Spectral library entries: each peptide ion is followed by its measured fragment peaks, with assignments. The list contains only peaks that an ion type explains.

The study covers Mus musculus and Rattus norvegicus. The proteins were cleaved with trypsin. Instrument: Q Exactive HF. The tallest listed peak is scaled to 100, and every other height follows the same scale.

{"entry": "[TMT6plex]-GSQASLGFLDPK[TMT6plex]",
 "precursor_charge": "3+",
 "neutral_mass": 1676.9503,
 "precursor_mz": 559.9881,
 "mzs": [120.080,173.128,177.101,201.122,205.096,213.086,230.169,237.166,287.190,346.227,374.221,376.185,376.273,473.326,474.285,502.280,545.320,573.315,588.352,632.354,642.337,660.347,701.435,745.436,755.420,773.430,830.452,949.530,977.520],
 "intensities": [57,3,9,3,4,3,40,12,5,5,9,3,38,100,8,23,6,16,13,8,19,24,4,5,3,11,40,3,9],
 "label": ["F immonium","SL-CO internal","GF-CO internal","SL internal","GF internal","DP internal","tag ion","y2²⁺","b1","a2","b2","FLD internal","y1","y2","a3","b3","a4","b4","y3","a5","b5-H2O","b5","y4","a6","b6-H2O","b6","b7","a8","b8"]}
Match probability: 99%

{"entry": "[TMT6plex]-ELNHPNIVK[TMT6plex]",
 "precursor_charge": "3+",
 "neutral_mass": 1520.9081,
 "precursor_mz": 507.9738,
 "mzs": [110.071,184.107,212.101,230.169,325.185,331.216,359.210,362.200,376.273,400.263,444.299,467.748,472.293,475.341,502.302,558.341,586.336,588.424,695.399,702.467,706.366,723.394,799.517],
 "intensities": [55,8,34,87,9,21,46,6,100,12,14,9,18,70,5,11,56,20,20,16,4,30,11],
 "label": ["H immonium","PN-CO internal","PN internal","tag ion","PNI internal","a1","b1","b4²⁺","y1","y5²⁺","a2","b6²⁺","b2","y2","parent-NH3³⁺","a3","b3","y3","a4","y4","b4-NH3","b4","y5"]}
Match probability: 99%

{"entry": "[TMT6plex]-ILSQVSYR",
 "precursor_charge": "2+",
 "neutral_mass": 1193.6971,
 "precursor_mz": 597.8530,
 "mzs": [112.087,136.075,158.091,175.118,230.169,315.164,315.257,321.153,343.252,456.335,525.358,543.368,588.846,671.426,770.490,839.521,852.453,857.526],
 "intensities": [3,20,12,22,100,3,16,10,19,10,4,3,5,14,5,3,15,5],
 "label": ["R-NH3 immonium","Y immonium","y1-NH3","y1","tag ion","SQV internal","a1","y2-NH3","b1","b2","b3-H2O","b3","parent-H2O²⁺","b4","b5","b6-H2O","y7","b6"]}
Match probability: 99%

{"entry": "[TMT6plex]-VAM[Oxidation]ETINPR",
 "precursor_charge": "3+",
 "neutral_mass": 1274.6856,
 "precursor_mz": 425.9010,
 "mzs": [112.086,158.092,175.118,187.143,215.138,228.133,230.169,255.144,272.170,301.242,329.237,369.186,372.279,386.213,400.274,419.897,483.310,499.295,547.308,600.344,612.353,648.352,676.350,711.374,729.385,759.390],
 "intensities": [7,11,41,12,3,3,83,30,32,33,56,17,14,33,100,3,16,47,22,23,9,3,11,11,11,5],
 "label": ["R-NH3 immonium","y1-NH3","y1","TI-CO internal","TI internal","IN internal","tag ion","y2-NH3","y2","a1","b1","y3-NH3","a2","y3","b2","parent-H2O³⁺","b3-CH4SO","y4","b3","y5","b4-CH4SO","a4","b4","y6-H2O","y6","b5-H2O"]}
Match probability: 99%

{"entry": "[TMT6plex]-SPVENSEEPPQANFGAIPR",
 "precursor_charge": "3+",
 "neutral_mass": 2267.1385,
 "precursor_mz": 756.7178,
 "mzs": [120.080,158.091,175.118,195.112,226.117,230.169,255.143,272.170,289.205,317.200,323.169,485.325,513.316,535.787,584.312,642.361,660.378,845.453,972.480,1070.564,1101.516,1167.622],
 "intensities": [12,8,27,6,9,78,24,40,10,39,8,8,37,13,100,29,10,17,23,20,49,20],
 "label": ["F immonium","y1-NH3","y1","PP internal","PQ internal","tag ion","y2-NH3","y2","a1","b1","PPQ internal","a3","b3","y10²⁺","y11²⁺","b4","y6","y8","b7","y10","b8","y11"]}
Match probability: 99%